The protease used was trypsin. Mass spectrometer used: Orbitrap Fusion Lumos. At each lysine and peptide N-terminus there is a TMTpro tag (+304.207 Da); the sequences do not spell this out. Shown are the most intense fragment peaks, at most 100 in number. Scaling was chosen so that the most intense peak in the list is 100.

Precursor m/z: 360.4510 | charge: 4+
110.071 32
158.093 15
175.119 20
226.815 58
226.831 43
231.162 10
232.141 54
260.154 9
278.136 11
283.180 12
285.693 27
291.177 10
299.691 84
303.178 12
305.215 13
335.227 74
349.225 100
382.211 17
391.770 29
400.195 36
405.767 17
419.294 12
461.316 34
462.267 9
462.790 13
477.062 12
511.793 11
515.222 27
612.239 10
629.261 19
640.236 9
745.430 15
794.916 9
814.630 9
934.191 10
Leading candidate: RHVLNDN(-nh3)AGR
Confidence: moderate, 75%
Close rivals: another sequence or form [very low, 25%]
Peak assignments: 110.071 = immonium H, 158.093 = y1-NH3, 175.119 = y1, 231.162 = b1++, 232.141 = y2, 291.177 = b2-NH3++, 299.691 = b2++, 303.178 = y3, 305.215 = cleaved tag, 349.225 = b3++, 400.195 = y4, 405.767 = b4++, 461.316 = b1, 462.790 = b5++, 511.793 = b6-NH3++, 515.222 = y5, 612.239 = y6-NH3, 629.261 = y6